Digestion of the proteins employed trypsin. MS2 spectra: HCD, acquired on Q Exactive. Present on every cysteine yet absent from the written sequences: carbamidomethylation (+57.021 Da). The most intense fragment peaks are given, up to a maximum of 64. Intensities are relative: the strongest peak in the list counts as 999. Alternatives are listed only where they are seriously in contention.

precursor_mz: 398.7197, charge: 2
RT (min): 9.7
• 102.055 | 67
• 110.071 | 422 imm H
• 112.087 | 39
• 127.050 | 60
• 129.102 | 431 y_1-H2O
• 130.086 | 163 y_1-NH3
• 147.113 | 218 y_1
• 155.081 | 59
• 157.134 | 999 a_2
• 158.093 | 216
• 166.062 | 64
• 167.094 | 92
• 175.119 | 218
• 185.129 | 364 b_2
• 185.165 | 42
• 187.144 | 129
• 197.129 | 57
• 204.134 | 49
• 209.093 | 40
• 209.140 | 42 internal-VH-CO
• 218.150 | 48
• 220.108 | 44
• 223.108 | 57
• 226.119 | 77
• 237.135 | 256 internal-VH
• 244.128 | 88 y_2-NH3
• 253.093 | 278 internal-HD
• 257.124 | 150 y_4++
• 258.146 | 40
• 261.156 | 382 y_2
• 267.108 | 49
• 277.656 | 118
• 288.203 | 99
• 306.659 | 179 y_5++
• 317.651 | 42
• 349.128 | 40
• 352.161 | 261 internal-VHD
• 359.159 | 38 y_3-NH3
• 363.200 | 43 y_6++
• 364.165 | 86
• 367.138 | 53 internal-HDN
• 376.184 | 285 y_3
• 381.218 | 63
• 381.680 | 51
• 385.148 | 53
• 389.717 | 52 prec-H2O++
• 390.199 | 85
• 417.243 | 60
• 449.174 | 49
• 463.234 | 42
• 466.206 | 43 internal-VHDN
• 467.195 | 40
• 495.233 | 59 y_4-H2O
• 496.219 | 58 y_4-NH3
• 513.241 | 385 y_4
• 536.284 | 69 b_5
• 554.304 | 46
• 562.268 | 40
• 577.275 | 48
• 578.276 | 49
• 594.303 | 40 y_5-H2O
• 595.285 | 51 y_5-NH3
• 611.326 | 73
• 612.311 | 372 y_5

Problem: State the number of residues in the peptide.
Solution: Number of residues: 7.

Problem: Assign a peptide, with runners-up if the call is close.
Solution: AIVHDNK
How sure: very strong

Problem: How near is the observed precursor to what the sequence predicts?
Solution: The m/z calculates to 398.7192, so the error is +1.2 ppm.